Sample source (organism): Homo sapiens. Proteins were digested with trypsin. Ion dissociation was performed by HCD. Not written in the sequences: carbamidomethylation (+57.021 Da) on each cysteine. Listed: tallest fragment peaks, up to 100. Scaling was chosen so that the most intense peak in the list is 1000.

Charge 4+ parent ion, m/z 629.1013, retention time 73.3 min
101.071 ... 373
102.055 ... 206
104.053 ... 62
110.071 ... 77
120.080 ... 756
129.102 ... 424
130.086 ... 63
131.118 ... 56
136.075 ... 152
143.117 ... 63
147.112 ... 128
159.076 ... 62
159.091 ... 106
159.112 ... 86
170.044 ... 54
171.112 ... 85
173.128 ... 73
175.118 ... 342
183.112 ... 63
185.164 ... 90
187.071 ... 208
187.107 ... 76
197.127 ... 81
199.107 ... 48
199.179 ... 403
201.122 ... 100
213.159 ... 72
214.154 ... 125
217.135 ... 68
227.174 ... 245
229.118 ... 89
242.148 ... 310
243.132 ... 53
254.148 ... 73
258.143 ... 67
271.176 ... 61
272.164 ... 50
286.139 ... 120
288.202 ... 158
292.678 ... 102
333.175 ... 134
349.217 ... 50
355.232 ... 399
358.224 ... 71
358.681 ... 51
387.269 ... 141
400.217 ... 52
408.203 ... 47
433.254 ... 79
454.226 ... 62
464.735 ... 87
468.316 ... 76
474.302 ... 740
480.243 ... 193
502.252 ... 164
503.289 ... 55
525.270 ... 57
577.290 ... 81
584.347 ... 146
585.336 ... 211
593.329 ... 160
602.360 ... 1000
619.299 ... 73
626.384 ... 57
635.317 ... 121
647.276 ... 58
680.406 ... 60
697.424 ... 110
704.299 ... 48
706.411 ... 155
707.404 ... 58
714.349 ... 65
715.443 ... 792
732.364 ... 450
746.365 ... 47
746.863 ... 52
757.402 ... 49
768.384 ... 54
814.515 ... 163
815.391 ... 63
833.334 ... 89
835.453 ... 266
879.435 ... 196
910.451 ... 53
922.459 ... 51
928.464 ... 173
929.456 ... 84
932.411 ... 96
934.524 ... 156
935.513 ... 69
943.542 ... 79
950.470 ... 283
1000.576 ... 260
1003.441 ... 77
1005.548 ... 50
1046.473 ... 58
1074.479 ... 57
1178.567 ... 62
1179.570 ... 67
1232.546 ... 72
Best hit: LLQLSAAAVDKGCSVGEVLQSVLR
Reliability: 99%
Mods: only the fixed ones | Monoisotopic mass: 2512.3683 Da | Precursor mass error: +3.1 ppm | Share of listed intensity explained: 44% | From protein: A-kinase anchor protein 3 (AKAP3, O75969) | Location: 803-826 | Protein's organism: Homo sapiens | Neutral mass: 2512.376 Da
Explained peaks: 101.071 Q immonium; 102.055 E immonium; 175.118 y1; 199.179 a2; 227.174 b2; 242.148 int AAV; 271.176 y2-NH3; 286.139 int AVD; 288.202 y2; 292.678 y5-H2O++; 349.217 y6-H2O++; 355.232 b3; 358.224 y6++; 387.269 y3; 400.217 int QLSA; 468.316 b4; 474.302 y4; 585.336 y5-NH3; 602.360 y5; 626.384 b6; 697.424 b7; 715.443 y6; 757.402 b15++; 814.515 y7; 1000.576 y9
Probable second peptide in the scan: RIYPSDFAVEILFGEK, charge 3, m/z 628.67; its peaks: 147.112 y1; 333.175 y3; 433.254 b3; 480.243 y4; 593.329 y5; 706.411 y6; 732.364 b6; 835.453 y7; 879.435 b7; 934.524 y8; 950.470 b8